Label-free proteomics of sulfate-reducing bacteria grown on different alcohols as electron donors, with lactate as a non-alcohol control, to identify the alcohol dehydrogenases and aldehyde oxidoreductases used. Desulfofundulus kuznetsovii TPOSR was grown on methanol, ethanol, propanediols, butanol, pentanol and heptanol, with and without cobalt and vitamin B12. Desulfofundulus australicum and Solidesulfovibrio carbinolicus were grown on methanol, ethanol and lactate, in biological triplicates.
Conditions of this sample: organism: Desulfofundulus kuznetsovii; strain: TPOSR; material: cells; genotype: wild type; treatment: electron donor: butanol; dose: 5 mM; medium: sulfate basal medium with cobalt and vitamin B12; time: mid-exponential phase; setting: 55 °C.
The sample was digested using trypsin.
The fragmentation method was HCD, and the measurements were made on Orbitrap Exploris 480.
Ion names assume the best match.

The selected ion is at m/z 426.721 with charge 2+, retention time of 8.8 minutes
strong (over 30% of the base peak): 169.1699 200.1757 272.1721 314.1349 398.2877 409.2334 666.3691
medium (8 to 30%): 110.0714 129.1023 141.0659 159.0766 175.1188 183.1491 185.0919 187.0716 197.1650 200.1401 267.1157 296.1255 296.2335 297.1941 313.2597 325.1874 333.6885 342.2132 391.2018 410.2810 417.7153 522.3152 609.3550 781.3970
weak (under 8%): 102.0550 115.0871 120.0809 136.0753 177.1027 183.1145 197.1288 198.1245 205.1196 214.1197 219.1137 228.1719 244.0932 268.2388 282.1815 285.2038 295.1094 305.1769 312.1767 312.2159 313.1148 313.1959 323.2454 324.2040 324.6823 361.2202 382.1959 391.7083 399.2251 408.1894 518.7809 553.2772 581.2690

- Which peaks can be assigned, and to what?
  175.12,y1+
272.17,y2+
409.23,y3+
522.32,y4+
305.18,y5++
666.37,y6+
333.69,y6++
781.40,y7+
391.20,y7++
187.07,b2+
244.09,b3+
581.27,b6+
324.68,y6-H2O++
382.20,y7-H2O++
313.11,b4-H2O+
159.08,a2+
553.28,a6+
417.72,prec-H2O++
110.07,imm. H

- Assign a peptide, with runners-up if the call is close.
  1. ADGSLHPR (confidence 0.99)

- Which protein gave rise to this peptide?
  Tyrosine--tRNA ligase (tyrS, A0A1M5BXM4, Desulfofundulus australicus), residues 283 to 290.

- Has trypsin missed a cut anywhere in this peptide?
  None.